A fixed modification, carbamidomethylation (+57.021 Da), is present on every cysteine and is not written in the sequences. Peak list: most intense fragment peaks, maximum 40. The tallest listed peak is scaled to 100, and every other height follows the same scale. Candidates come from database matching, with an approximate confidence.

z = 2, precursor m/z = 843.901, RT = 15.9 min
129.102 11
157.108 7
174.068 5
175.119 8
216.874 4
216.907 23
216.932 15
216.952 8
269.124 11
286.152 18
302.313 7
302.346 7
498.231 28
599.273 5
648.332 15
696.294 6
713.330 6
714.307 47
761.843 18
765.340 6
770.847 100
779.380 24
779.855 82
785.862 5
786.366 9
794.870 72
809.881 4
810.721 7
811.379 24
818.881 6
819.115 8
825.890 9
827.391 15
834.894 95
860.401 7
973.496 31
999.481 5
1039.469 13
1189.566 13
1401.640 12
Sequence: ERPDTDIPDRTEDK
How sure: 0.99
Other candidates: none
Modifications: none
Monoisotopic mass: 1685.7857 Da
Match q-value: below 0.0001
From protein: Molecular chaperone/ Grp94/Hsp90 (QR46_0313, A0A132NZV9)
Protein positions: 691-704
Precursor neutral mass: 1685.787 Da
Interpreted peaks: 648.33 (y5) | 860.40 (y7) | 973.50 (y8) | 1189.57 (y10) | 1401.64 (y12) | 779.38 (y13(2+)) | 286.15 (b2) | 498.23 (b4) | 599.27 (b5) | 714.31 (b6) | 827.39 (b7) | 1039.47 (b9) | 713.33 (b12(2+)) | 770.85 (b13(2+)) | 129.10 (y1-H2O) | 269.12 (b2-NH3) | 696.29 (b6-H2O) | 761.84 (b13-H2O(2+)) | 834.89 (parent-H2O(2+))

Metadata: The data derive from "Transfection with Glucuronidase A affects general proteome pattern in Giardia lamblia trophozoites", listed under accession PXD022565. The sample derives from Giardia duodenalis assemblage B. Recorded for this sample: strain: WBC6; material: trophozoites; genotype: wild type (untransfected); medium: modified TYI-S-33. The sample was digested using trypsin. Recorded with HCD fragmentation (instrument: Q Exactive HF).